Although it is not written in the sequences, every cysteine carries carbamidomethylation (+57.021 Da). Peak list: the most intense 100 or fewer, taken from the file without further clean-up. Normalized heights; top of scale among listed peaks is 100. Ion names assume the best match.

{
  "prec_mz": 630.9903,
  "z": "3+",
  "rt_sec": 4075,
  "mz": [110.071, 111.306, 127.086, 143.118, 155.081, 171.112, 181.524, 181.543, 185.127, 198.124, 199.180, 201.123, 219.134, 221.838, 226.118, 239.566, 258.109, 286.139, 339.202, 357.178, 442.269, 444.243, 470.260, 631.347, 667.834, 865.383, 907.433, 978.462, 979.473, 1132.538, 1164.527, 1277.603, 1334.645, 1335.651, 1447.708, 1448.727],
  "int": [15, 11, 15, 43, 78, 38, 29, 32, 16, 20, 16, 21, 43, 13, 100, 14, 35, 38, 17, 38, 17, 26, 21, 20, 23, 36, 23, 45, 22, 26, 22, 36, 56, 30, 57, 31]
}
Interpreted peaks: 110.071 (imm H) | 127.086 (int PG-CO) | 143.118 (a2) | 155.081 (int PG) | 171.112 (b2) | 185.127 (int AL) | 201.123 (y2-H2O) | 219.134 (y2) | 226.118 (int PGA) | 258.109 (int ADA) | 286.139 (b3) | 339.202 (int LPGA) | 357.178 (b4) | 444.243 (y5) | 470.260 (b5) | 667.834 (b14++) | 1334.645 (b14) | 1335.651 (b14 13C) | 1447.708 (b15)
Candidate: VADALANAAGHLDDLPGALS [good, 90%]
Chemical formula: C81H131N23O29
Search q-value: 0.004
Measured neutral mass: 1889.949 Da
Specificity: one end was not made by the enzyme
Order taken from the database: V1-A2, A6-D14, P16-A18, L19-S20

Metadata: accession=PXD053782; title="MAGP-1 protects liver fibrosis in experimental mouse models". Organism: Mus musculus. Protein cleavage by trypsin. These are HCD spectra acquired on LTQ Orbitrap Elite.